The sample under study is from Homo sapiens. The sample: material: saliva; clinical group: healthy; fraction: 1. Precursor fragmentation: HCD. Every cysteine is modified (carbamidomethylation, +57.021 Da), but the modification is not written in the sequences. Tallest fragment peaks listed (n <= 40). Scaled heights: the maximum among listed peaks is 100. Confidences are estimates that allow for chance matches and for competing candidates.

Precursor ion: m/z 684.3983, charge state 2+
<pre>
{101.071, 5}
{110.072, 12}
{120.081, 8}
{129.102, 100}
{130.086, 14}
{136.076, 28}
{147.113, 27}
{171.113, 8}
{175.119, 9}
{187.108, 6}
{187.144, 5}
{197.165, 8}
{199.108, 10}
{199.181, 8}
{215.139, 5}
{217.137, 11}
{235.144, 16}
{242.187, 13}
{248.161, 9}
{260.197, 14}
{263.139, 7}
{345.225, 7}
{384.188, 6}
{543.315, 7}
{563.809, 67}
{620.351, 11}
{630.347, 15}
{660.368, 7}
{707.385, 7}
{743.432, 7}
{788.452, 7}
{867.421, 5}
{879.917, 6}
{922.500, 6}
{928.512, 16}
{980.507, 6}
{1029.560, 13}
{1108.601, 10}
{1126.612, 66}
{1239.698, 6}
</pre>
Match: KLPTGQISGPEIK
Estimated probability: 99%
Close rivals: none in contention
PTMs: none
Precursor error: +0.0 ppm
Matched intensity: 69%
Source protein: Neuroblast differentiation-associated protein AHNAK (AHNAK, Q09666)
Residues: 5512-5524
Organism: Homo sapiens
Precursor neutral mass: 1366.782 Da
Order not fixed by the main ion series: G5-Q6, G9-E11
Identified fragments:
101.071,imm(Q)
129.102,y1-H2O
130.086,y1-NH3
147.113,y1
171.113,int. PT-CO
199.108,int. PT
242.187,b2
260.197,y2
384.188,int. PTGQ
543.315,y5
563.809,y11^2
620.351,y12^2
630.347,y6
743.432,y7
928.512,y9
1029.560,y10
1108.601,b11
1126.612,y11
1239.698,y12